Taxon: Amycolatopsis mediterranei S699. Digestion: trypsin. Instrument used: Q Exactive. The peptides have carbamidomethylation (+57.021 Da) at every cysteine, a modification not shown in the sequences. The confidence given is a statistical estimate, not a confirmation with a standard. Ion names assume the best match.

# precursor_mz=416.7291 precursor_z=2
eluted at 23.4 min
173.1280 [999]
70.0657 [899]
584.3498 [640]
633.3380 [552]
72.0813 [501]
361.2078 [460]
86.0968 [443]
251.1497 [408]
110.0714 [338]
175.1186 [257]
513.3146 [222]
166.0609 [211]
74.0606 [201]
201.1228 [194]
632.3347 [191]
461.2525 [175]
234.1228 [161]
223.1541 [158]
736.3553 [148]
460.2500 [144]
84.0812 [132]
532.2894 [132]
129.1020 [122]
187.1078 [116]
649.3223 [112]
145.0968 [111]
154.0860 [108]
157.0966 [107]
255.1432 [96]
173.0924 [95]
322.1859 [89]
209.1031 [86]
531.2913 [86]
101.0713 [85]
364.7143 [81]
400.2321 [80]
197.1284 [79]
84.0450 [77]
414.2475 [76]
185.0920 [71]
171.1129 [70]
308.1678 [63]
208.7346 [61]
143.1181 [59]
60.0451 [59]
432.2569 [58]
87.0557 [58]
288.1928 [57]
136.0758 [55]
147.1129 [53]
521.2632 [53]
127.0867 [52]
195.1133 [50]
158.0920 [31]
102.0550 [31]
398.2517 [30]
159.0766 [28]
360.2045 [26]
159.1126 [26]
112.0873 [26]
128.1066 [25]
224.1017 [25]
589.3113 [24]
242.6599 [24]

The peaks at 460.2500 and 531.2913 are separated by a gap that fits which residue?
Here the gap is 71.0413, a match for alanine (A) with its residue mass of 71.0371.

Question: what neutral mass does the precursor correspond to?
831.444 Da, the result of (m/z minus 1.00728) times 2.

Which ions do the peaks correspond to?
175.12 is y1 +R, 460.25 is y4 +TSP, 531.29 is y5 +A, 632.33 is y6 +T, 201.12 is b2 +SI, 158.09 is y1-NH3, 255.14 is y2-NH3, 60.05 is a1, 173.13 is a2, 70.07 is P immonium, 74.06 is T immonium, 86.10 is L/I immonium, 112.09 is R-NH3 immonium

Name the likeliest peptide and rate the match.
1. SITATSPR (confident, 98%)

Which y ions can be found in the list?
y1, y4, y5 and y6.

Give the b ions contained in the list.
b2.